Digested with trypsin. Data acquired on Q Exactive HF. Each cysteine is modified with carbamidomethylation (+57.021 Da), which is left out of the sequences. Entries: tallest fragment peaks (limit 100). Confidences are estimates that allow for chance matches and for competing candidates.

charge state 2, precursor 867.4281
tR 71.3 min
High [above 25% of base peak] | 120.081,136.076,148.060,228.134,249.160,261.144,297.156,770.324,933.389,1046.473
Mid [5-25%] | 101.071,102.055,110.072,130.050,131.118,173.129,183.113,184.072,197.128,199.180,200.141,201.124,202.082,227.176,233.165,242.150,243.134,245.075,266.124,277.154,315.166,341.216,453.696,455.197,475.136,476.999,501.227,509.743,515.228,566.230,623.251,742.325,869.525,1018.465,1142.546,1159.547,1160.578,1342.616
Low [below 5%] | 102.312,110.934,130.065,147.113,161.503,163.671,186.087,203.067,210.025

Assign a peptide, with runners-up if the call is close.
ANDHQGFYLLNSIIE
Estimated confidence: 99%
Competing matches: n/a

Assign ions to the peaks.
y(1) (148.060); y(2) (261.144); b(2) (186.087); b(5) (566.230); b(6) (623.251); b(7) (770.324); b(8) (933.389); b(9) (1046.473); b(10) (1159.547); y(1)-H2O (130.050); y(2)-H2O (243.134); b(9)-NH3++ (515.228); b(12)-H2O (1342.616); a(7) (742.325); int(SI-CO) (173.129); int(SI-H2O) (183.113); int(NS-H2O) (184.072); int(LL-CO) (199.180); int(LN-CO) (200.141); int(SI) (201.124); int(NS) (202.082); int(LL) (227.176); int(LN) (228.134); int(YL-CO) (249.160); int(HQ) (266.124); int(YL) (277.154); int(LNS-H2O) (297.156); int(LNS) (315.166); int(LLN) (341.216); imm Q (101.071); imm E (102.055); imm H (110.072); imm F (120.081); imm Y (136.076)

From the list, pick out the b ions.
b2, b5, b6, b7, b8, b9 and b10.